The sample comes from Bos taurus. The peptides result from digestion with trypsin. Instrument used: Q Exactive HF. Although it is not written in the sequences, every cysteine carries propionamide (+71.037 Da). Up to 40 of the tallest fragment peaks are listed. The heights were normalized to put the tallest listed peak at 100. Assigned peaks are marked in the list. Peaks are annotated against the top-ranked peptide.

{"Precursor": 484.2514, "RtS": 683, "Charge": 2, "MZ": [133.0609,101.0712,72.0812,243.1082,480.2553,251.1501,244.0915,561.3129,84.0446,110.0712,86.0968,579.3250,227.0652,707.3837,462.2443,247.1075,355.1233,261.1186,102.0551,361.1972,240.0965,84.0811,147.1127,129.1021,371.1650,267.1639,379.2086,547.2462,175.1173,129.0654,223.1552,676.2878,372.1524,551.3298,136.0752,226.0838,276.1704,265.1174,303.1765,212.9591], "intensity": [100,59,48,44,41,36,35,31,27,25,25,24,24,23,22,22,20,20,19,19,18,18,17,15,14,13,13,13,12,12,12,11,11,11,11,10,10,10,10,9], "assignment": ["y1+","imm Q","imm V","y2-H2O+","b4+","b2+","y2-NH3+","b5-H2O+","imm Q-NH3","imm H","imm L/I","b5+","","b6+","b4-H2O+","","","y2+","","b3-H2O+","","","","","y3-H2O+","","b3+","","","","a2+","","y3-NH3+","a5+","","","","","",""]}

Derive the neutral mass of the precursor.
966.488 Da, which is the difference m/z − 1.00728 multiplied by 2.

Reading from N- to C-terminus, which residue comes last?
N = asparagine.

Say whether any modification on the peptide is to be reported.
No modifications to list.

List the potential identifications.
HLQTVQQN
Confidence: almost certain

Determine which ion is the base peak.
m/z 133.0609: y1+, the last residue (N), charge 1+.